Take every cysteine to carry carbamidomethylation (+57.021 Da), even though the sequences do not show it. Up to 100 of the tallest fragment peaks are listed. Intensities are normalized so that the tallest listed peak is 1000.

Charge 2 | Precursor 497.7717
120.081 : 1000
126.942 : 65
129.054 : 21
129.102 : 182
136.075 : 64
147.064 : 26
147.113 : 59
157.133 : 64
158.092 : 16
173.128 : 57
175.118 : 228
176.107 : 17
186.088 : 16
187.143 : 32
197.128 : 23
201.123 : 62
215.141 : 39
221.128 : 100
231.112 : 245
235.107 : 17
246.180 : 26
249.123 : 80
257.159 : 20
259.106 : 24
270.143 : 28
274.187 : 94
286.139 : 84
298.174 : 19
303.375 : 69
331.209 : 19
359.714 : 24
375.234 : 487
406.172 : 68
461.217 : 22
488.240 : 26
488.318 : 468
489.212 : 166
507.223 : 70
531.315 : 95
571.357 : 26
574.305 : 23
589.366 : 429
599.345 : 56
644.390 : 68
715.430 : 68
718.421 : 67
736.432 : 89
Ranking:
#1 [Gln->pyro-Glu]-QFFTLTVR (confidence 99%)
Formula: C48H71N11O12; Monoisotopic mass: 993.5284 Da; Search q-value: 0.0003; Order not shown by the fragments: Q1-F2
Peaks accounted for:
  120.08 imm. F
  158.09 y1-NH3
  173.13 int TV-CO
  175.12 y1
  201.12 int TV
  221.13 int FT-CO
  231.11 a2
  249.12 int FT
  257.16 y2-NH3
  259.11 b2
  274.19 y2
  359.71 y6-H2O^2
  375.23 y3
  406.17 b3
  488.32 y4
  489.21 b4-H2O
  507.22 b4
  571.36 y5-H2O
  589.37 y5
  718.42 y6-H2O
  736.43 y6

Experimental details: The proteins underwent trypsin digestion. Frag. method: HCD.